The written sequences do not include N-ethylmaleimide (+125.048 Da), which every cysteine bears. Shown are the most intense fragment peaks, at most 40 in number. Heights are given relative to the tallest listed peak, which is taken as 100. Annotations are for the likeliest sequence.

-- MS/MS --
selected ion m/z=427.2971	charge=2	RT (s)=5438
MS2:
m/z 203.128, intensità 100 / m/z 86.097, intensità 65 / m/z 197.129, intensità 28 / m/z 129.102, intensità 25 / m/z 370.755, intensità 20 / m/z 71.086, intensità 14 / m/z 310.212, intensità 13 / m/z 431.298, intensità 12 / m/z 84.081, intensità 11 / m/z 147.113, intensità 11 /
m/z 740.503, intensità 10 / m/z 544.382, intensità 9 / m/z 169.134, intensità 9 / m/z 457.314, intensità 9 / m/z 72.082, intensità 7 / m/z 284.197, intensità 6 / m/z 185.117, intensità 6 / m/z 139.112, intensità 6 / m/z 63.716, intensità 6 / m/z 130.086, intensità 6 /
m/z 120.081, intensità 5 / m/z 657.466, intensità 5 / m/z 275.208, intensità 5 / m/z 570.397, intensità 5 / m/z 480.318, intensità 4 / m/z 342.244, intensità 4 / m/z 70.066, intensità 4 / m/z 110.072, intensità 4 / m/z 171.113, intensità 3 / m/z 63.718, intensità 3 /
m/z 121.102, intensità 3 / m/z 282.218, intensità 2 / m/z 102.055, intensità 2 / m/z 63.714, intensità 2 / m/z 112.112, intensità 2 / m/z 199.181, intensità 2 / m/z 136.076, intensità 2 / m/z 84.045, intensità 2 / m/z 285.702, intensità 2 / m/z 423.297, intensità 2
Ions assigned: none
What it could be: not identified
Neutral mass: 852.580 Da

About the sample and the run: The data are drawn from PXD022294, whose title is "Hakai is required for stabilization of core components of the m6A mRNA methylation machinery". Species: Drosophila melanogaster. Experimental condition: strain: S2R+; material: cells; genotype: control knockdown (lacZ dsRNA). Proteins were digested with trypsin. Instrument = Q Exactive Plus; fragmentation = HCD.